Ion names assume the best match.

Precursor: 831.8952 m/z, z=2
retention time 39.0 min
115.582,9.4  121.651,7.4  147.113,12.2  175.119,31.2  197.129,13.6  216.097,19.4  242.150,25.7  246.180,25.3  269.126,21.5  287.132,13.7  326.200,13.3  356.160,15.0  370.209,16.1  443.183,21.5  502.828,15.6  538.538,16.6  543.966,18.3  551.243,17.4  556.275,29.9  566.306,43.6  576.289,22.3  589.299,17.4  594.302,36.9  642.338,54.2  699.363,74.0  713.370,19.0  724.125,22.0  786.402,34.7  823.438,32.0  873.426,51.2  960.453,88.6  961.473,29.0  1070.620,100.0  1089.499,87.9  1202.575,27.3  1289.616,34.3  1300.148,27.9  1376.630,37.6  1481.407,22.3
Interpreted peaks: {"y1 +R": 175.119, "y5": 642.338, "y6 +G": 699.363, "y7 +S": 786.402, "y8 +S": 873.426, "y9 +S": 960.453, "y10 +E": 1089.499, "y11 +L": 1202.575, "y12 +S": 1289.616, "y13 +S": 1376.630, "b3 +ASQ": 287.132, "b3-H2O": 269.126, "b4-H2O": 356.160, "b5-H2O": 443.183, "b6-H2O": 556.275, "int(SQ)": 216.097}
Peptide: ASQSSLESSSGPPC(+57.02)IR
Match probability: 99%
Other possibilities: nothing close
PTMs: carbamidomethylation on C14; Molecular formula: C66H111N21O27S; Explained intensity: 53%; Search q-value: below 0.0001; Source protein: Regulating synaptic membrane exocytosis protein 1 (Rims1, Q99NE5); Residues: 1447-1462

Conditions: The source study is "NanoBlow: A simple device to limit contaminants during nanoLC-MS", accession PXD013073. This one is from Mus musculus. The sample: material: brain tryptic digest; dose: 100 ng peptide injected. The digesting enzyme was trypsin. Instrument = Q Exactive; fragmentation = HCD.